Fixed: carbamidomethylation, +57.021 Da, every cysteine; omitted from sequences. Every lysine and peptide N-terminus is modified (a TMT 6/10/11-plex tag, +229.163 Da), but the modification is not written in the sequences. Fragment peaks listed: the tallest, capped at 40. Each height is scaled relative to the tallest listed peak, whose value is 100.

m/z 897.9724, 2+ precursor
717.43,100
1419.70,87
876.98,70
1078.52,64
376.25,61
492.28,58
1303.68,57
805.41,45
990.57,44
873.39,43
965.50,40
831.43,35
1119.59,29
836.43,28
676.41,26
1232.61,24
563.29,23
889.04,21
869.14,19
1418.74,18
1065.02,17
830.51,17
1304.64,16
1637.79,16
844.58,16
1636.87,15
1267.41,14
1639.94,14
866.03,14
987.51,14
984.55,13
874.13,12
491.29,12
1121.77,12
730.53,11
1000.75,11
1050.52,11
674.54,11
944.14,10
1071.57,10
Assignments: y4 at 717.43; b10 at 1419.70; b7 at 1078.52; y1 at 376.25; b2 at 492.28; y9 at 1303.68; b5 at 805.41; y6 at 990.57; b6 at 965.50; y7 at 1119.59; b4 at 676.41; y8 at 1232.61; b3 at 563.29; prec-H2O 2+ at 889.04; y10 at 1418.74; y5 at 830.51; y2 at 491.29; a7 at 1050.52
Call: FDALECLPEDK, probability 0.99
Formula: C74[13C]8H129N15[15N]2O25S
Error: +1.5 ppm
Bond coverage: 9 of 10
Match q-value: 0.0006
Protein: Ubiquitin-like modifier-activating enzyme 1 (UBA1, P22314)
Protein's organism: Homo sapiens
Neutral mass: 1793.930 Da
Order taken from the database: P8-E9

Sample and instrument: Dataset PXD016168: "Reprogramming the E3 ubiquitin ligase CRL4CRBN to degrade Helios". Sample origin: Homo sapiens. The sample: run type: fraction series; strain: Jurkat; material: cells; health: T-cell acute lymphoblastic leukemia cell line; time: 4 hours; tmt channels: vehicle (DMSO) x3, ALV1 1 µM, ALV2 1 µM; fraction: 7. Protease used: trypsin. Data were collected with CID fragmentation on Orbitrap Fusion Lumos. Low-resolution MS/MS; allow 0.5 m/z on fragment masses.